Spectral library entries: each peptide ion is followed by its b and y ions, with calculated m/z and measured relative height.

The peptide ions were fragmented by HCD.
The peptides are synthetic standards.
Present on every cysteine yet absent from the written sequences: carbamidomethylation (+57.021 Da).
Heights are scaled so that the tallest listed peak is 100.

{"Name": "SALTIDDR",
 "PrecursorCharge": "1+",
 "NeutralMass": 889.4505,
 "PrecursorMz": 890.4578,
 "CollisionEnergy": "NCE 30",
 "mz": [159.076, 175.119, 272.160, 290.146, 373.208, 405.173, 486.292, 518.257],
 "ab": [4, 75, 12, 100, 20, 8, 3, 4],
 "ann": ["b2", "y1", "b3", "y2", "b4", "y3", "b5", "y4"]}

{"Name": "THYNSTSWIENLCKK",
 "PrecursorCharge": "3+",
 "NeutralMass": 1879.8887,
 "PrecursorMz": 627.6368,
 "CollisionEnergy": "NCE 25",
 "mz": [147.113, 239.114, 275.208, 331.686, 396.208, 402.177, 435.238, 452.750, 489.209, 516.220, 545.789, 548.323, 589.305, 662.365, 667.294, 683.345, 723.836, 740.367, 791.408, 821.898, 904.492, 977.411, 1177.603, 1219.538],
 "ab": [4, 43, 1, 3, 4, 6, 4, 5, 4, 1, 5, 4, 5, 10, 1, 5, 1, 21, 27, 100, 15, 9, 4, 1],
 "ann": ["y1", "b2", "y2", "y5(2+)", "y6(2+)", "b3", "y3", "y7(2+)", "b8(2+)", "b4", "y8(2+)", "y4", "y9(2+)", "y5", "b11(2+)", "y11(2+)", "b12(2+)", "y12(2+)", "y6", "y13(2+)", "y7", "b8", "y9", "b10"]}

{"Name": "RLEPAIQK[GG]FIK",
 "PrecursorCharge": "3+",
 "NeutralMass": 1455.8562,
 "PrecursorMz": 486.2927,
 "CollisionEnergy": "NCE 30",
 "mz": [147.113, 248.648, 260.197, 270.192, 284.166, 389.235, 399.235, 407.265, 445.777, 496.288, 525.806, 529.821, 567.325, 599.341, 649.403, 680.409, 777.462, 808.468, 890.546, 961.583],
 "ab": [13, 2, 6, 2, 2, 2, 41, 10, 3, 7, 2, 2, 100, 1, 27, 26, 34, 8, 12, 2],
 "ann": ["y1", "b4(2+)", "y2", "b2", "b5(2+)", "y5(2+)", "b3", "y3", "y6(2+)", "b4", "b8(2+)", "y8(2+)", "b5", "b9(2+)", "y4", "b6", "y5", "b7", "y6", "y7"]}